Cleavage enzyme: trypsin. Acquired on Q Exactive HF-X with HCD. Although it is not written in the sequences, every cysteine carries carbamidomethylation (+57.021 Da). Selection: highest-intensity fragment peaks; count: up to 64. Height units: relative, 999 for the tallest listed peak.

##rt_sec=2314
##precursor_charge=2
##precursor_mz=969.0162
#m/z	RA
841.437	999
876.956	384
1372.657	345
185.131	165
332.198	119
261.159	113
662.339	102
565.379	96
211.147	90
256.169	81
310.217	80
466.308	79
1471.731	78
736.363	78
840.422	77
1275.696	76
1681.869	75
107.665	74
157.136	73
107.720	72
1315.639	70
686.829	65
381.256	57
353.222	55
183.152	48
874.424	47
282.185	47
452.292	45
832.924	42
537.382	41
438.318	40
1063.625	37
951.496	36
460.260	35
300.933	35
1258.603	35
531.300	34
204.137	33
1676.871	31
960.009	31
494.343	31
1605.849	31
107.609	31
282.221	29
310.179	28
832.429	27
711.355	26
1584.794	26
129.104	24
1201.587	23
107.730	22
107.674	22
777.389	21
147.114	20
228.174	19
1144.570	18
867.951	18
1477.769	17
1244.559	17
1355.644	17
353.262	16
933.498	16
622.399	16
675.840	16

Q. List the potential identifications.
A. AIAPLVGGGGGGRPDMAQAGGK
P(correct): 0.99
Other contenders: nothing close

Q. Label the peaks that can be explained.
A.
* 129.104 = y1-18
* 147.114 = y1
* 157.136 = a2
* 183.152 = PL-28 internal
* 185.131 = b2
* 204.137 = y2
* 211.147 = PL internal
* 228.174 = a3
* 256.169 = b3
* 261.159 = y3
* 282.185 = IAP internal
* 310.217 = PLV internal
* 332.198 = y4
* 353.222 = b4
* 381.256 = APLV internal
* 460.260 = y5
* 466.308 = b5
* 531.300 = y6
* 537.382 = a6
* 565.379 = b6
* 622.399 = b7
* 662.339 = y7
* 686.829 = y16^2
* 736.363 = y17^2
* 832.429 = y19-18^2
* 832.924 = y19-17^2
* 841.437 = y19^2
* 867.951 = y20-18^2
* 874.424 = y9
* 876.956 = y20^2
* 933.498 = y21^2
* 960.009 = prec-18^2
* 1063.625 = b13
* 1144.570 = y12
* 1201.587 = y13
* 1258.603 = y14
* 1275.696 = b15
* 1315.639 = y15
* 1355.644 = y16-17
* 1372.657 = y16
* 1471.731 = y17
* 1477.769 = b17
* 1584.794 = y18
* 1605.849 = b18
* 1676.871 = b19
* 1681.869 = y19